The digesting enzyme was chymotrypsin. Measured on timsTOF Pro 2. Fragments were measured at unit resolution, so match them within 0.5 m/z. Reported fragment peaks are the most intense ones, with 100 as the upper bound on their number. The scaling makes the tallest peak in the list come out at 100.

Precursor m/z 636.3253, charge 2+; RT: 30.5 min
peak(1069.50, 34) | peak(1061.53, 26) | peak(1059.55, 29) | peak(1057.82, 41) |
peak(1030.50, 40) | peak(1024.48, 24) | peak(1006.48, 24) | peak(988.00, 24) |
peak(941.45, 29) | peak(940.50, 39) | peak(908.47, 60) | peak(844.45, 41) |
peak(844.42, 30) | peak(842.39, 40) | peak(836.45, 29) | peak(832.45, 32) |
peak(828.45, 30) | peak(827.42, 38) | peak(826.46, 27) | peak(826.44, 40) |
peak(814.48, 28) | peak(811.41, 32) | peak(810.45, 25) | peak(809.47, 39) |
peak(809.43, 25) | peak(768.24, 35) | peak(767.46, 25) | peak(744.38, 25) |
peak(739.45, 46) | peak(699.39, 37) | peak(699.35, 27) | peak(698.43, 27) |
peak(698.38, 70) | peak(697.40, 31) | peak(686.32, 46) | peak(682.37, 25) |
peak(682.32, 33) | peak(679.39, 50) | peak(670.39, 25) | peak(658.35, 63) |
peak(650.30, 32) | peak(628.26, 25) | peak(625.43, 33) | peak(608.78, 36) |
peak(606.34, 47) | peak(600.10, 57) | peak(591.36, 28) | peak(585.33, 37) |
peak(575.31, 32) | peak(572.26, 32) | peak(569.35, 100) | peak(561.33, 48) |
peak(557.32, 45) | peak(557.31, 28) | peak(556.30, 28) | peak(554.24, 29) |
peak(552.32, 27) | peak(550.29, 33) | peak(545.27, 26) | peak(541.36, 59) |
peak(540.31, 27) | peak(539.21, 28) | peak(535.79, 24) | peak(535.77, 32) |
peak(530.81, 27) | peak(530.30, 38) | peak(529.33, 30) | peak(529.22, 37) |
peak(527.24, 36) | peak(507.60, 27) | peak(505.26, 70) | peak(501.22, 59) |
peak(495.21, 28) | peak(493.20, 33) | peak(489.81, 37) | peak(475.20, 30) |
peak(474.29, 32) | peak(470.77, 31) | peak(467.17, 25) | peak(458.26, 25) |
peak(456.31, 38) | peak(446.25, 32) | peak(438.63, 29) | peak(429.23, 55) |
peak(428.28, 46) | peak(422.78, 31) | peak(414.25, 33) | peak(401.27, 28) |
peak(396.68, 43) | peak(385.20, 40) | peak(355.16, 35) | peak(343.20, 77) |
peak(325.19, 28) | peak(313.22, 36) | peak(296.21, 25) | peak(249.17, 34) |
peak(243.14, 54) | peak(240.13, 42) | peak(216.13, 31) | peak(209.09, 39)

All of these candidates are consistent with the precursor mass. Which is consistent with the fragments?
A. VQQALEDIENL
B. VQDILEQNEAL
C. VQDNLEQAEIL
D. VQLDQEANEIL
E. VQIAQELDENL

The peptide is VQDILEQNEAL (B). Tally of matched b and y ions: 1 for A, 8 for B, 3 for C, 1 for D and 2 for E.

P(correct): 99%
Ion assignments: 325.19 -> b3-H2O, 343.20 -> b3, 446.25 -> y4, 456.31 -> b4, 552.32 -> b5-NH3, 556.30 -> y5-H2O, 557.31 -> y5-NH3, 569.35 -> b5, 698.38 -> b6, 809.43 -> b7-NH3, 826.44 -> b7, 940.50 -> b8, 941.45 -> b8 iso1, 1069.50 -> b9